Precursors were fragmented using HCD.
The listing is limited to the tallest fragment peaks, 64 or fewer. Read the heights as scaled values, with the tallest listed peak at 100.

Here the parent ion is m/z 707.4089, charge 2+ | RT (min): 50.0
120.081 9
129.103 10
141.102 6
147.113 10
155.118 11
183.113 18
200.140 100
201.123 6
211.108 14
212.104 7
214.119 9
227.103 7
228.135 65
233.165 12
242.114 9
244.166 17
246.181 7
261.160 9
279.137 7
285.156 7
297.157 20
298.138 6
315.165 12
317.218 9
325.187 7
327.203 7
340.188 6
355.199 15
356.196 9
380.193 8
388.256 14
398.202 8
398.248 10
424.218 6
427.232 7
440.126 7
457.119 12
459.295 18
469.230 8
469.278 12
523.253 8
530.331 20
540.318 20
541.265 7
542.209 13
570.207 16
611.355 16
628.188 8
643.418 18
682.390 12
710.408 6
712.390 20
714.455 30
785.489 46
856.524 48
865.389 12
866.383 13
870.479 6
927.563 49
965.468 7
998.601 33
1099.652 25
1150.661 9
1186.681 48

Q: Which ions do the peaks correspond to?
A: y1 (147.113), y2 (246.181), y3 (317.218), y4 (388.256), y5 (459.295), y6 (530.331), y7 (643.418), y8 (714.455), y9 (785.489), y10 (856.524), y11 (927.563), y12 (998.601), y13 (1099.652), y14 (1186.681), b2 (228.135), b3 (315.165), y1-H2O (129.103), b2-NH3 (211.108), b3-H2O (297.157), b3-NH3 (298.138), b4-H2O (398.202), b6-NH3 (541.265), a2 (200.140), internal LS-H2O (183.113), internal LS (201.123), internal AAA (214.119), internal AAAA (285.156), internal AAAL (327.203)

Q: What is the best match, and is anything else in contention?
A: NLSTAAAAALAAAAVK (99%)

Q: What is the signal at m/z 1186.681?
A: m/z 1186.681 = y14; the last 14 residues (STAAAAALAAAAVK), charge 1+.

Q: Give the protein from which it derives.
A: SWI/SNF complex subunit SMARCC2 (SMARCC2, Q8TAQ2), residues 857 to 872.